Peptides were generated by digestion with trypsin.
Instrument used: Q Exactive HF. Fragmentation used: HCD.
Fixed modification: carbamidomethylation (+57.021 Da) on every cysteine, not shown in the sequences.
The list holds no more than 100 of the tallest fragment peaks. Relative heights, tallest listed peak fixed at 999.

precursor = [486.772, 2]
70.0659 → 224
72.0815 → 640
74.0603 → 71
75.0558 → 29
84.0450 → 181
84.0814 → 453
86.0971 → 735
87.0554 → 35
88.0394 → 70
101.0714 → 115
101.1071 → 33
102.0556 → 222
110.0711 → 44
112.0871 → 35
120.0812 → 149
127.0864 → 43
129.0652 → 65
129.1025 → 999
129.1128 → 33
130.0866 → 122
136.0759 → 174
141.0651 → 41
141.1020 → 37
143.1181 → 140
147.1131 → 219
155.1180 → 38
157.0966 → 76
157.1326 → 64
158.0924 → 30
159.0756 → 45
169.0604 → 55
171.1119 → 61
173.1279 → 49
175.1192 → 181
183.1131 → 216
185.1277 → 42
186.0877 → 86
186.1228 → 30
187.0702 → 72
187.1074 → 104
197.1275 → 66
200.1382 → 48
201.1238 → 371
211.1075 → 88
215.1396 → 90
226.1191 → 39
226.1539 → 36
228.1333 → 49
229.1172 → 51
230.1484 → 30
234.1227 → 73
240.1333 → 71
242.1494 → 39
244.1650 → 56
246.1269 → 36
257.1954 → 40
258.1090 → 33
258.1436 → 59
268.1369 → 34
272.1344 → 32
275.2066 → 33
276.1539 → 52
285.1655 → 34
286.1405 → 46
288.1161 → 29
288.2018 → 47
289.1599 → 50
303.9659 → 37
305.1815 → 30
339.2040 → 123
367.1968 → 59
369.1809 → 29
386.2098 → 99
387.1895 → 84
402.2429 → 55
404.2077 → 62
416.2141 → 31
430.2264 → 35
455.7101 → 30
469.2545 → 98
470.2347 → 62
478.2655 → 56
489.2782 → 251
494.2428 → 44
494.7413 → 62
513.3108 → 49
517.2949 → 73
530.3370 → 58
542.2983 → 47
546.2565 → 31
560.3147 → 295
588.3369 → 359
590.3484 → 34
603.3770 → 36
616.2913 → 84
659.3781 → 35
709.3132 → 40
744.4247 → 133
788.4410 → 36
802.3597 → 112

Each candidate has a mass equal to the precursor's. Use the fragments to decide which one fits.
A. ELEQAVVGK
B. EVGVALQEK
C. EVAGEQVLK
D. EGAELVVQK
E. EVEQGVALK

(B)

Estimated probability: 99%
Peak identities: y1 147.1131, y2 276.1539, y3 404.2077, y4 517.2949, y5 588.3369, y7 744.4247, b2 229.1172, b3 286.1405, y1-H2O 129.1025, y1-NH3 130.0866, y3-H2O 386.2098, y3-NH3 387.1895, b2-H2O 211.1075, b4-H2O 367.1968, a1 102.0556, a2 201.1238, a3 258.1436, p-NH3²⁺ 478.2655, int(GVA) 228.1333, V immonium 72.0815, E-H2O immonium 84.0450, K-NH3 immonium 84.0814, L/I immonium 86.0971, Q immonium 101.0714, K immonium 101.1071
Further peaks fit a co-eluting peptide: KATDAEADVASLNR (3+), giving y1 175.1192, b2 200.1382, y2 289.1599, y3 402.2429, b4 416.2141, y4 489.2782, y5 560.3147, b6 616.2913, y6 659.3781, b8 802.3597